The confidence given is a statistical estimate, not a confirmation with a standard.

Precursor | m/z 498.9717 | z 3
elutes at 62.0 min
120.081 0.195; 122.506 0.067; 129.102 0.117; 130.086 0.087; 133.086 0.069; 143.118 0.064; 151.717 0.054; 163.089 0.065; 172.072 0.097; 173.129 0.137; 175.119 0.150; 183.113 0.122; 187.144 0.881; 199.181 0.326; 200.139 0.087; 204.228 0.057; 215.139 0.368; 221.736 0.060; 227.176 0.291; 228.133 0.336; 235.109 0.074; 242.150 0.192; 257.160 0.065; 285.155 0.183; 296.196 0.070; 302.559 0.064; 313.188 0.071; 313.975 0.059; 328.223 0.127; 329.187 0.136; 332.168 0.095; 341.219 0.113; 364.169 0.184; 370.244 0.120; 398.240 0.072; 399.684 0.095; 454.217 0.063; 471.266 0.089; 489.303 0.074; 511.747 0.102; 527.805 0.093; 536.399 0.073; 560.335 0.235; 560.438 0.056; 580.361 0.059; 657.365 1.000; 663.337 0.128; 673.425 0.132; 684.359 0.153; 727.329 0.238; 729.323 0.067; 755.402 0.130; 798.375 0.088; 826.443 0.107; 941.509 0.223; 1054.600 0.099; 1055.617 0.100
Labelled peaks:
y(1) 175.12
a(2) 187.14
b(2) 215.14
int LGN 285.16
b(3) 328.22
y(6)++ 329.19
int LLGN 398.24
y(9)++ 471.27
y(10)++ 527.81
y(6) 657.37
y(9) 941.51
y(10) 1054.60
Peptide matches:
1) TIILLGNIPGEAKR [0.90]
Modifications: none
Molecular formula: C67H119N19O19
Monoisotopic mass: 1493.8930 Da
Precursor error: +0.2 ppm
Explained intensity: 39%
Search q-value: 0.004
Measured neutral mass: 1493.893 Da
Residues whose order the peaks leave open: T1-I2, G6-I8, P9-K13

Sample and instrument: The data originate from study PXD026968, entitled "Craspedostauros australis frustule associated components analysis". Sample: Craspedostauros australis. Proteomic characterization of frustule associated components (FACs) from the fouling diatom Craspedostauros australis, to identify the polypeptide (caFAP1) that forms the cell wall coating. Anion-exchange purified FACs were analysed as gel bands, and the whole urea/DTT cell wall extract was analysed in gel pieces. Peptides were produced with trypsin as the protease. Measured on Q Exactive HF.